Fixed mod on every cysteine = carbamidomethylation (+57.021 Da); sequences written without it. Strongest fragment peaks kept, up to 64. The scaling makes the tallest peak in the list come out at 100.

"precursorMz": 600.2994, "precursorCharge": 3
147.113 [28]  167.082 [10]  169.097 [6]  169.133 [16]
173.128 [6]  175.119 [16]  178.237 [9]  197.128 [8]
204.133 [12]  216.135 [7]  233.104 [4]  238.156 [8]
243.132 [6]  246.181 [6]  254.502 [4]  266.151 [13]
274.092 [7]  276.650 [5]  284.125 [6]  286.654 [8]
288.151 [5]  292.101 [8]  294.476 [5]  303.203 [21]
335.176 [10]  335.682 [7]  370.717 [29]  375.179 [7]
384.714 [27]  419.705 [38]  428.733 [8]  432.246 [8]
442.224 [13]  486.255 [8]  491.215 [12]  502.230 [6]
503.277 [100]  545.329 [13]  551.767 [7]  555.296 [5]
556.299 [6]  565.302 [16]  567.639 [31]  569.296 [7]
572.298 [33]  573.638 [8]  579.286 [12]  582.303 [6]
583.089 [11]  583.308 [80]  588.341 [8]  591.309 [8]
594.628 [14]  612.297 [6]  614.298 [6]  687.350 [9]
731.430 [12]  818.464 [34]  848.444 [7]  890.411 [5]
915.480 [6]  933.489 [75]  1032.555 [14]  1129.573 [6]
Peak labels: y1 +K = 147.113 | y2 +V = 246.181 | y3 +G = 303.203 | y4 +E = 432.246 | y5 +L = 545.329 | y7 +SV = 731.430 | y8 +S = 818.464 | y9 +D = 933.489 | y10 +V = 1032.555 | y11²⁺ +P = 565.302 | b2 +RM = 288.151 | b3 +S = 375.179 | b4 +K = 503.277 | b8²⁺ = 491.215 | y9-H2O = 915.480 | y11-H2O²⁺ = 556.299 | b4-NH3 = 486.255 | b4-H2O²⁺ = 243.132 | b5-H3PO4 = 572.298 | b5-H3PO4²⁺ = 286.654 | b6-H3PO4²⁺ = 335.176 | b7-H3PO4²⁺ = 384.714 | b8-H3PO4²⁺ = 442.224 | prec-H3PO4³⁺ = 567.639 | prec-NH3³⁺ = 594.628 | internal-PV-CO = 169.133 | internal-PV = 197.128 | internal-SK = 216.135
Assignment: RMSKS[Phospho]PVDSSVLEGVK 98%
Mods: phosphorylation on S5
Calculated mass: 1797.8696 Da
Matched intensity: 58%
Backbone bonds with an ion: 13 of 15
Species: Mus musculus
Neutral mass: 1797.876 Da

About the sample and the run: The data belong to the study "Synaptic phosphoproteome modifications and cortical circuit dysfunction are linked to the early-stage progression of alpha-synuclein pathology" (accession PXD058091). This sample is of Mus musculus origin. Sample conditions: strain: C57; material: sensorimotor cortex homogenate; treatment: monomeric alpha-synuclein (control); time: 3 months post-injection; extract: phosphopeptide enrichment (PolyMAC). For digestion, trypsin was used. Measured on Orbitrap Fusion Lumos (HCD).